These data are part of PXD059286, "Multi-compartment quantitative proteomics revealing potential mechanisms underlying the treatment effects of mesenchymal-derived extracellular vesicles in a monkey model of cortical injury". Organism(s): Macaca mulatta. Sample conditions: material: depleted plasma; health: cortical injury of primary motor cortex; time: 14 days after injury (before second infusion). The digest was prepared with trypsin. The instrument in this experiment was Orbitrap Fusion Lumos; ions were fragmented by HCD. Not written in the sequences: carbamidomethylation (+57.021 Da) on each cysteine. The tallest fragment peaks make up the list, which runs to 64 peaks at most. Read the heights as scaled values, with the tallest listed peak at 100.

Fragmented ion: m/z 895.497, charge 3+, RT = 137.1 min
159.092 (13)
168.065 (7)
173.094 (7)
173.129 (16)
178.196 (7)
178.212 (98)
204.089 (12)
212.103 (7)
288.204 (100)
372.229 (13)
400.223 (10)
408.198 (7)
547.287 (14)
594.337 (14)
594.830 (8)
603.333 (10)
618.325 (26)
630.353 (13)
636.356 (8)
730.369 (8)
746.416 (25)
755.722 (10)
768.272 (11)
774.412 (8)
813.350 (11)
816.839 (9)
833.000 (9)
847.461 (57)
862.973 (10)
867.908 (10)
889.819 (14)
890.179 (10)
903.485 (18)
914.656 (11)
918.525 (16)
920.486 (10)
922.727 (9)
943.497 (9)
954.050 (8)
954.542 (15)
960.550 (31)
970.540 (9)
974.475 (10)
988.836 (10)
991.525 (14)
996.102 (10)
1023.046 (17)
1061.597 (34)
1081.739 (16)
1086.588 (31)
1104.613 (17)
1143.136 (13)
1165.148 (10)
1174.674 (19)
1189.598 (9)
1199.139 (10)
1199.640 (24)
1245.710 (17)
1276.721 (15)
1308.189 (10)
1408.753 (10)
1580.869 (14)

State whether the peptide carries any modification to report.
No modification to report.

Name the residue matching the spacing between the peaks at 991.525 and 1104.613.
The peaks are 113.088 apart, matching leucine or isoleucine (L/I) with residue mass 113.084.

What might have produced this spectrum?
ASAGLLGAHAAAITAYALTLTKASGDLR (prob. 99%)

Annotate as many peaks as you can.
173.09 internal TA; 212.10 b3-H2O; 288.20 y2; 400.22 b5; 547.29 y5; 594.34 b14-H2O²⁺; 603.33 b14²⁺; 618.33 y6; 746.42 y7; 847.46 y8; 862.97 b19²⁺; 889.82 prec-NH3³⁺; 918.53 y18²⁺; 920.49 b11; 954.05 y19²⁺; 960.55 y9; 991.53 b12; 1061.60 y10; 1086.59 y22²⁺; 1104.61 b13; 1143.14 y23²⁺; 1174.67 y11; 1199.14 b26²⁺; 1199.64 b26²⁺ M+1; 1245.71 y12; 1276.72 b15; 1408.75 y13; 1580.87 y15

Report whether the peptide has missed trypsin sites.
1 missed, following K22.